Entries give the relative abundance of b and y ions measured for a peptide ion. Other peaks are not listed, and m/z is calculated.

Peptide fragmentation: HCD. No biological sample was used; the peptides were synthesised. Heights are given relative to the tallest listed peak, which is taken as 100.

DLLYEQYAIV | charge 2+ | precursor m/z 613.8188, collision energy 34
229.12 100 (b_2)
342.20 63 (b_3)
231.17 57 (y_2)
118.09 46 (y_1)
925.43 27 (b_7)
505.27 21 (b_4)
762.37 18 (b_6)
634.31 18 (b_5)
996.47 10 (b_8)

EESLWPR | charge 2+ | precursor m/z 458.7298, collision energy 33
175.12 100 (y_1)
346.12 71 (b_3)
259.09 28 (b_2)
459.21 27 (b_4)
272.17 8 (y_2)

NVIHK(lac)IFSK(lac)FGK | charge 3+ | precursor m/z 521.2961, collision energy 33
785.42 100 (y_6)
638.35 91 (y_5)
351.20 60 (y_3)
618.34 52 (y_9^2+)
1098.62 49 (y_8)
898.50 41 (y_7)
551.32 37 (y_4)
204.13 31 (y_2)
214.12 27 (b_2)
664.38 23 (b_5)
679.88 22 (b_10^2+)
674.88 21 (y_10^2+)
147.11 12 (y_1)
777.46 10 (b_6)
393.21 9 (y_6^2+)
464.26 7 (b_4)
332.69 4 (b_5^2+)
1235.68 4 (y_9)
319.68 3 (y_5^2+)
606.34 3 (b_9^2+)
327.20 3 (b_3)